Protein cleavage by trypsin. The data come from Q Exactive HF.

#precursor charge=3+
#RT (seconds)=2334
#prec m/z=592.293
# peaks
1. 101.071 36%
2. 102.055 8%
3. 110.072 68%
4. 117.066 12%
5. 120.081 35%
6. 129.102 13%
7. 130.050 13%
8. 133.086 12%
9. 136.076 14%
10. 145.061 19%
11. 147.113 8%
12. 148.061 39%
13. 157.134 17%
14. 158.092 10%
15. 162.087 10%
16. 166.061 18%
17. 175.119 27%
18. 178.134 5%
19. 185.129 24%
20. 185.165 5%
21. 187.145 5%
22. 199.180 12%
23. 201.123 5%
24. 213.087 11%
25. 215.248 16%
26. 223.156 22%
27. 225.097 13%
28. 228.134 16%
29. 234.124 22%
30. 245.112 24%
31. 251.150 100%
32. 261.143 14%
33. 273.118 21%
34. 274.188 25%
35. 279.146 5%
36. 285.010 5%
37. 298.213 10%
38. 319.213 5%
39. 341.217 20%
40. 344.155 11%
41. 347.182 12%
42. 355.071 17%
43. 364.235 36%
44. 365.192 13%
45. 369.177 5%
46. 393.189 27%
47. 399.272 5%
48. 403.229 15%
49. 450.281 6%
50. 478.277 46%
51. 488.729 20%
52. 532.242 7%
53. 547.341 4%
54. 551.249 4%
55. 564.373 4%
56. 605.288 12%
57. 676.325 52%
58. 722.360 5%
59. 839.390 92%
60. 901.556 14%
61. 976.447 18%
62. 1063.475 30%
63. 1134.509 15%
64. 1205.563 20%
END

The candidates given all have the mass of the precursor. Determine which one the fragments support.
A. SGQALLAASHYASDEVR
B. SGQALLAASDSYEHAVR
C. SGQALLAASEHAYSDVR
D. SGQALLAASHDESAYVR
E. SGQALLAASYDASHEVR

A - SGQALLAASHYASDEVR. Matched fragment ions of the b and y series: 15 for A, 11 for B, 11 for C, 12 for D and 12 for E.

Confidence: secure
Assigned peaks: 839.390 y7; 110.072 immonium H; 676.325 y6; 101.071 immonium Q; 1063.475 y9; 175.119 y1; 274.188 y2; 273.118 b3; 488.729 y8++; 1205.563 y11; 145.061 b2; 976.447 y8; 403.229 y3; 1134.509 y10; 136.076 immonium Y; 605.288 y5; 117.066 a2; 344.155 b4; 298.213 internal ALL; 158.092 y1-NH3; 102.055 immonium E; 532.242 y9++